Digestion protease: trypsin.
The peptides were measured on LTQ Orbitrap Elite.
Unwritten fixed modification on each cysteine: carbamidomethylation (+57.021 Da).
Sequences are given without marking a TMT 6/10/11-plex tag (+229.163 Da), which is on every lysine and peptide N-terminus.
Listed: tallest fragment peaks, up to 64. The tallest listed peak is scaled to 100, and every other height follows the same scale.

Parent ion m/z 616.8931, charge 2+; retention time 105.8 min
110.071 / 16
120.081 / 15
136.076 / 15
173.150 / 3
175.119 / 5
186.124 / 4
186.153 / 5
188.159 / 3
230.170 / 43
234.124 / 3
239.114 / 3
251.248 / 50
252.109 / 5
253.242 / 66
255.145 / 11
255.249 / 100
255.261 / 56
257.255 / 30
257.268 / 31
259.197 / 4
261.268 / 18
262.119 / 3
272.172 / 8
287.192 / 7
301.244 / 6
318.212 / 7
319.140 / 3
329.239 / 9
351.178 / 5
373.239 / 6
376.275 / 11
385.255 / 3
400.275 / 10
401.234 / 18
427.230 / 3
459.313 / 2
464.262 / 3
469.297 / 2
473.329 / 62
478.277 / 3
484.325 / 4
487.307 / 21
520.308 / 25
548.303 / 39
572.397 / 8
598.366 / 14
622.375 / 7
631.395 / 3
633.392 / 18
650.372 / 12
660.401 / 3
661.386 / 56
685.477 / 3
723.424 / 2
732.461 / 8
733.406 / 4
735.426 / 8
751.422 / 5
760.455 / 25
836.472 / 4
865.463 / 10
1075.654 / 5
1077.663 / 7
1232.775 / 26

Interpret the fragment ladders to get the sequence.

Neutral precursor mass: 1231.772 Da, from m/z 616.8931 at charge 2+.

Beginning at water plus a proton (19.018), read the y ions from the C-terminus:
y1 376.275: +357.257 = K(+229.16)
y2 473.329: +97.054 = P
y3 572.397: +99.068 = V
y4 685.477: +113.080 = L/I
From: last y ion; to: whole peptide (MH+); difference: 547.30 = a gap, not read here

Here is the b series, read from the N-terminus and starting from a proton (1.007):
b1 287.192: +286.185 = G with the terminal +229.16
b2 401.234: +114.042 = N
b3 548.303: +147.069 = F
b4 661.386: +113.083 = L/I
b5 760.455: +99.069 = V
The last b ion falls 454.31 short of MH+ minus water, which corresponds to a mass that would fit K(+229.16) + P

matched_peptide = GNFLVPK; calculated_mass = 1231.769 Da. The masses do not tell L from I, so that choice is not read from the ladders.

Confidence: firm, 99%
Assigned peaks: imm F (120.081); intact tag (230.170); a1 (259.197); b1 (287.192); a2 (373.239); y1 (376.275); b2 (401.234); y2 (473.329); a3 (520.308); b3 (548.303); y3 (572.397); a4 (633.392); b4 (661.386); y4 (685.477); a5 (732.461); b5 (760.455); precursor (1232.775)
Probable second peptide in the scan: VASYTNFTHNVLPR/3 at m/z 616.67, with y1 (175.119); y2 (272.172); y3 (385.255); b2 (400.275); y4 (484.325); b3 (487.307); y5 (598.366); b4 (650.372); y6 (735.426); b5 (751.422); y7 (836.472); b6 (865.463)